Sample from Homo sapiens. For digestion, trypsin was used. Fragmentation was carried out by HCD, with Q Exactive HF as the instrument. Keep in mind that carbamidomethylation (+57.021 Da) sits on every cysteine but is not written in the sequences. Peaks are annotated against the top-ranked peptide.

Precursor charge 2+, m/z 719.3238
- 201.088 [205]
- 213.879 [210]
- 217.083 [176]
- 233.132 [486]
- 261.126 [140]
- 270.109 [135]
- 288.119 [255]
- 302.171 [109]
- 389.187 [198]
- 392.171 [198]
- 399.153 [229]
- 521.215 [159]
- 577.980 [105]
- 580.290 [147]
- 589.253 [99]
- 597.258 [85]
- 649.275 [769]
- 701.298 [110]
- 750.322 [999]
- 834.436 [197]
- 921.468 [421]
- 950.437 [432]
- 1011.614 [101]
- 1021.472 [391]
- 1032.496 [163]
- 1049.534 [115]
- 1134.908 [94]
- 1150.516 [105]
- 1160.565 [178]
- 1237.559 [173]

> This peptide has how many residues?
It contains 13 residues.

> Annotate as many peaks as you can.
- 392.171: y3 +CGR
- 521.215: y4 +E
- 649.275: y6 +GA
- 750.322: y7 +T
- 950.437: y8 +K(+72.02)
- 1021.472: y9 +A
- 1150.516: y10 +E
- 1237.559: y11 +S
- 201.088: b2 +EA
- 288.119: b3 +S
- 270.109: b3-18
- 399.153: b4-18
- 217.083: internal SE
- 302.171: internal K(+72.02)T

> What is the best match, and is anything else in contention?
EASEAK(+72.02)TGAECGR
Confidence in the match: 0.90

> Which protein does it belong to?
Zinc finger protein 609 (ZNF609, O15014), residues 1110 to 1122.

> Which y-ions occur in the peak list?
y3, y4, y6, y7, y8, y9, y10 and y11.

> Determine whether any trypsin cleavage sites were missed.
No site was missed.